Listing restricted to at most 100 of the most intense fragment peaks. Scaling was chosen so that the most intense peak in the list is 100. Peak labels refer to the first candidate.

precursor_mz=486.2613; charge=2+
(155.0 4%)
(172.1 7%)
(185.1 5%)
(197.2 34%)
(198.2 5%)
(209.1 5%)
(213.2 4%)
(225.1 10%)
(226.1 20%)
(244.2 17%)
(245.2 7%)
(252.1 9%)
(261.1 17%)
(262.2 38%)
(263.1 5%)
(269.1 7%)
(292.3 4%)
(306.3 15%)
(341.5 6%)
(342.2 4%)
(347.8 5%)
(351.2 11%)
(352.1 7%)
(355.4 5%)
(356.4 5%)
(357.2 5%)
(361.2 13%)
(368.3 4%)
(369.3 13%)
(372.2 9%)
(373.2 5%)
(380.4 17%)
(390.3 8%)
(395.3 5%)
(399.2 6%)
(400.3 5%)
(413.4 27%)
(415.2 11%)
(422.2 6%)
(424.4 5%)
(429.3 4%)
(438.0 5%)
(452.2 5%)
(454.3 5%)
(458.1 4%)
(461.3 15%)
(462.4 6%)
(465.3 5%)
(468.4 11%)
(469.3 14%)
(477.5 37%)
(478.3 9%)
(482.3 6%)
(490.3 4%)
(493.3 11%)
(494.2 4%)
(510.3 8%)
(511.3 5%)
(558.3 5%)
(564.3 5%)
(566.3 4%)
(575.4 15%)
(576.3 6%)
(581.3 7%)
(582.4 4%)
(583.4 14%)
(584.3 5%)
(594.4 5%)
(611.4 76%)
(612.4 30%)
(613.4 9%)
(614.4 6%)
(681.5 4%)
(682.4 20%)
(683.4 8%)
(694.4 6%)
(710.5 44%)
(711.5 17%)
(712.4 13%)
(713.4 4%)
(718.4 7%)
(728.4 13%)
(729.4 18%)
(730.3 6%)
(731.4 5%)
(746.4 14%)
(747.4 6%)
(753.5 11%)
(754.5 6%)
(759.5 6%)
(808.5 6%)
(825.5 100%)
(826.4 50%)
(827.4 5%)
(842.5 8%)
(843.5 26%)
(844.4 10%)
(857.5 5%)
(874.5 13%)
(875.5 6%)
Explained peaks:
262.2  y2
361.2  y3
490.3  y4
759.5  y6
380.4  y6 2+
874.5  y7
213.2  b2
369.3  b3
482.3  b4
611.4  b5
306.3  b5 2+
710.5  b6
825.5  b7
413.4  b7 2+
244.2  y2-H2O
857.5  y7-NH3
351.2  b3-H2O
465.3  b4-NH3
594.4  b5-NH3
808.5  b7-NH3
185.1  a2
583.4  a5
682.4  a6
477.5  prec-H2O 2+
612.4  b5 13C
711.5  b6 13C
826.4  b7 13C
875.5  y7 13C
Candidates:
1. PDRLEVDK (near certain)
Explained intensity: 51%
Backbone bonds with an ion: 7 of 7
Precursor neutral mass: 970.508 Da
Order not fixed by the main ion series: none

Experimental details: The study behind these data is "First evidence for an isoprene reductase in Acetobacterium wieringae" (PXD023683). An anaerobic enrichment culture dominated by Acetobacterium wieringae (with a minor Comamonas sp.) was grown on H2/bicarbonate with or without isoprene to find proteins involved in isoprene reduction to methylbutene. Label-free comparative metaproteomics of replicate cultures from both conditions was combined with metagenome-assembled genomes. The sample: organism: enrichment culture (Acetobacterium wieringae and Comamonas sp.); material: cells; medium: H2/bicarbonate minimal medium; treatment: no isoprene; time: 10 days. The enzyme used for digestion was trypsin. Fragmentation by HCD; spectra measured on Orbitrap Fusion Lumos. Expect fragment mass errors of up to 0.5 m/z.